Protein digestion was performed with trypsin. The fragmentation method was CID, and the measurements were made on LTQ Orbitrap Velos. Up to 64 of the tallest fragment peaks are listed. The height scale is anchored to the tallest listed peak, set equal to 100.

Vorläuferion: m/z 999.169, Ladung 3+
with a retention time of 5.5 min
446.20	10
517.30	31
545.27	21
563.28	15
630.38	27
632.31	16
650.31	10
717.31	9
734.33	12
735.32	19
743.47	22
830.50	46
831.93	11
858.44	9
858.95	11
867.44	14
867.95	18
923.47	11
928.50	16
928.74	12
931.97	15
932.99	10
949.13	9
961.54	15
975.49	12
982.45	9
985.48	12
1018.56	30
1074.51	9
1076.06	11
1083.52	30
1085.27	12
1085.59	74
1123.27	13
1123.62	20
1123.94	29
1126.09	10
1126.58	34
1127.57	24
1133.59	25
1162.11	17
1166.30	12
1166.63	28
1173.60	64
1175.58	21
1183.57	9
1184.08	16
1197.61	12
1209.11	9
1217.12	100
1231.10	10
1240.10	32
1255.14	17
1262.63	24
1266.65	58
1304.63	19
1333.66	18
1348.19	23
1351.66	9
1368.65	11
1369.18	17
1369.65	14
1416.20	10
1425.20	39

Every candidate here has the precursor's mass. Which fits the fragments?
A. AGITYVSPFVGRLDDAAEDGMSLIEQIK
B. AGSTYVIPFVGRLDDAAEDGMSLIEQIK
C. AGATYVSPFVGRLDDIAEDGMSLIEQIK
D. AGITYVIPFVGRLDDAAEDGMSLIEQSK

Pick C, AGATYVSPFVGRLDDIAEDGMSLIEQIK.

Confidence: 0.99
Assignments:
446.20 → b5-H2O
517.30 → y4
545.27 → b6-H2O
563.28 → b6
630.38 → y5
632.31 → b7-H2O
650.31 → b7
743.47 → y6
830.50 → y7
831.93 → b16++
858.44 → b17-H2O++
858.95 → b17-H2O++ 13C
867.44 → b17++
867.95 → b17++ 13C
931.97 → b18++
961.54 → y8
975.49 → b10-H2O
1018.56 → y9
1074.51 → b21-H2O++
1083.52 → b21++
1133.59 → y10
1173.60 → y21++
1183.57 → b23++
1184.08 → b23++ 13C
1217.12 → y22++
1231.10 → b24-H2O++
1240.10 → b24++
1262.63 → y11
1266.65 → y23++
1304.63 → b25++
1333.66 → y12
1348.19 → y24++
1416.20 → b27-H2O++
1425.20 → b27++